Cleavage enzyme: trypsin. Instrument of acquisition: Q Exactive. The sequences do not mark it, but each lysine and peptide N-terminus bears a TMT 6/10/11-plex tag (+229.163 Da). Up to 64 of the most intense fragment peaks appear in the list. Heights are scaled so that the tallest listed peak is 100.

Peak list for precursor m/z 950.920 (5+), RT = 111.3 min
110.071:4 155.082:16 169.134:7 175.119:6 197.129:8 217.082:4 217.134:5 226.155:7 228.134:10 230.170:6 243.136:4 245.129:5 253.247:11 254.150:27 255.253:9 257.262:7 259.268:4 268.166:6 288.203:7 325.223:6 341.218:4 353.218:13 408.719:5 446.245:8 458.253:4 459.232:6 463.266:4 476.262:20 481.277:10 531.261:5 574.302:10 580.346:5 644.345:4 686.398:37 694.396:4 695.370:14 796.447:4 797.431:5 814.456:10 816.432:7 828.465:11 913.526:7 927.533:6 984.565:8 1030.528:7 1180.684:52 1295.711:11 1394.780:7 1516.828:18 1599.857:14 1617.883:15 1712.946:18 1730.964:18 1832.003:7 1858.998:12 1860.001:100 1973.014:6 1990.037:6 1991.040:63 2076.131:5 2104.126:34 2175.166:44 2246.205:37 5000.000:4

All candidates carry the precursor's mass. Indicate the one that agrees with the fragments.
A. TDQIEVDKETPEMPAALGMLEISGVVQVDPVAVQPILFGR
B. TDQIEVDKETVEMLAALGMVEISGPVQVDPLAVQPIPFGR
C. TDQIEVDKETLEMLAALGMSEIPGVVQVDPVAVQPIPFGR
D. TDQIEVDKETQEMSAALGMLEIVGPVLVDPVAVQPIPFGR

C (TDQIEVDKETLEMLAALGMSEIPGVVQVDPVAVQPIPFGR).

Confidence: high
Marked peaks: 155.082 -> int. PG; 169.134 -> int. PV-CO; 175.119 -> y1+; 197.129 -> int. PV; 217.082 -> int. SE; 217.134 -> int. PF-CO; 228.134 -> int. VQ; 230.170 -> intact tag; 243.136 -> int. IE; 245.129 -> int. PF; 254.150 -> int. PGV; 268.166 -> int. IPG; 353.218 -> int. PGVV; 446.245 -> b2+; 458.253 -> y4-H2O+; 459.232 -> y4-NH3+; 476.262 -> y4+; 481.277 -> int. PGVVQ; 574.302 -> b3+; 580.346 -> int. PGVVQV; 686.398 -> y6+; 694.396 -> b8++; 797.431 -> y7-NH3+; 814.456 -> y7+; 816.432 -> b5+; 913.526 -> y8+; 984.565 -> y9+; 1030.528 -> b7+; 1180.684 -> y11+; 1295.711 -> y12+; 1394.780 -> y13+; 1516.828 -> b9+; 1599.857 -> b10-H2O+; 1617.883 -> b10+; 1712.946 -> b11-H2O+; 1730.964 -> b11+; 1832.003 -> a12+; 1860.001 -> b12+; 1973.014 -> b13-H2O+; 1991.040 -> b13+; 2076.131 -> a14+; 2104.126 -> b14+; 2175.166 -> b15+; 2246.205 -> b16+